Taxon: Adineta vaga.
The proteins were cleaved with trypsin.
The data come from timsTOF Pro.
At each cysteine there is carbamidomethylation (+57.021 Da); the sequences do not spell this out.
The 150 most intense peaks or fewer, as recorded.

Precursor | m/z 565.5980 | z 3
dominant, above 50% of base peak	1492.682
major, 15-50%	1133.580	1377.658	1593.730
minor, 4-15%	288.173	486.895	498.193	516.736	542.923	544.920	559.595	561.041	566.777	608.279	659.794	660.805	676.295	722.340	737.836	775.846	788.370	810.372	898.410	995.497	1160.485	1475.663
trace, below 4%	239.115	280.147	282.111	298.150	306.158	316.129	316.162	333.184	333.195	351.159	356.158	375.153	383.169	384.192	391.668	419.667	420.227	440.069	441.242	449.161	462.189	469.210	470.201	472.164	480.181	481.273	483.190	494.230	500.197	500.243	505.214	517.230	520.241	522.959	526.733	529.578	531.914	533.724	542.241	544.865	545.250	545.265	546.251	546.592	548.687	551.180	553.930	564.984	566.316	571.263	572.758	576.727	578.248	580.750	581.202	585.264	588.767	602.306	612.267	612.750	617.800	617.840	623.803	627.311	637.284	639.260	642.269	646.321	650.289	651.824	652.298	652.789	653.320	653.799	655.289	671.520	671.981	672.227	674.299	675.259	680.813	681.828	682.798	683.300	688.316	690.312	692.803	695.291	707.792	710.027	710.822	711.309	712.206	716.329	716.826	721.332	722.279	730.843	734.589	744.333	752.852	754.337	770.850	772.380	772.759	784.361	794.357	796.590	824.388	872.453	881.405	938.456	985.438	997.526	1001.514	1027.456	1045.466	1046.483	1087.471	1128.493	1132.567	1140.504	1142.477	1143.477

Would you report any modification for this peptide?
None.

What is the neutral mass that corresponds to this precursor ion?
Taking the proton mass 1.00728 off the m/z and then multiplying by 3 gives 1693.772 Da.

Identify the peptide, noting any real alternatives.
TTDGSTHGKNESFWK
Confidence: fairly confident
Also possible: n/a

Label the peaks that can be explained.
333.195 = y2, 810.372 = y6, 995.497 = y8, 1132.567 = y9, 1377.658 = y12, 1492.682 = y13, 1593.730 = y14, 531.914 = y14(3+), 375.153 = b4, 462.189 = b5, 1128.493 = b11, 316.162 = y2-17, 651.824 = y11-18(2+), 680.813 = y12-17(2+), 1475.663 = y13-17, 737.836 = y13-18(2+), 788.370 = y14-18(2+), 559.595 = precursor-18(3+), 239.115 = internal TH, 383.169 = internal GSTH